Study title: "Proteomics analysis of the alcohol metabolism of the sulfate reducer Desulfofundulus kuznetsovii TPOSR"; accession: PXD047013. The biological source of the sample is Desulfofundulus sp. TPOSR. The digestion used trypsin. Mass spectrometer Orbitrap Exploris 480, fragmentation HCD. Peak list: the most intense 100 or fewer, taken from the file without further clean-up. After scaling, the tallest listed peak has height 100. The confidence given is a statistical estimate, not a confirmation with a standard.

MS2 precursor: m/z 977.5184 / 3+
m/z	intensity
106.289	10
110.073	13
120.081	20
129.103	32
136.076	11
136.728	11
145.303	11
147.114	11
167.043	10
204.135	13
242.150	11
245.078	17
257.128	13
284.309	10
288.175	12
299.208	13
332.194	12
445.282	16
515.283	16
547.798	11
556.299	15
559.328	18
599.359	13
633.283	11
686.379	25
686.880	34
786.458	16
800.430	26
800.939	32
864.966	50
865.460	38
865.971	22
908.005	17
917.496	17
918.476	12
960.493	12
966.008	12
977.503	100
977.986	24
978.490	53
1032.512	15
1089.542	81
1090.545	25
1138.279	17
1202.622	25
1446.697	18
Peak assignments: y(10) 1089.542, b(16)++ 864.966, b(13)++ isotope 686.880, y(1)-H2O 129.103, b(15)++ isotope 800.939, b(15)++ 800.430, b(13)++ 686.379, y(11) 1202.622, y(10) isotope 1090.545, Imm-F 120.081, y(5) 559.328, y(13) 1446.697, y(8) 917.496, int DE 245.078, y(7) 786.458, y(4) 445.282, b(11)++ 556.299, y(9) 1032.512, y(2) 204.135, b(3) 299.208, Imm-H 110.073, y(3) 332.194, int LQ 242.150, b(11)-NH3++ 547.798, y(1) 147.114
Ranked matches:
1. IGKFELAHGGTIFLDEIGDMNLNLQGK (prob. 90%)
Mods: none | Calculated mass: 2929.5008 Da | Explained intensity: 57% | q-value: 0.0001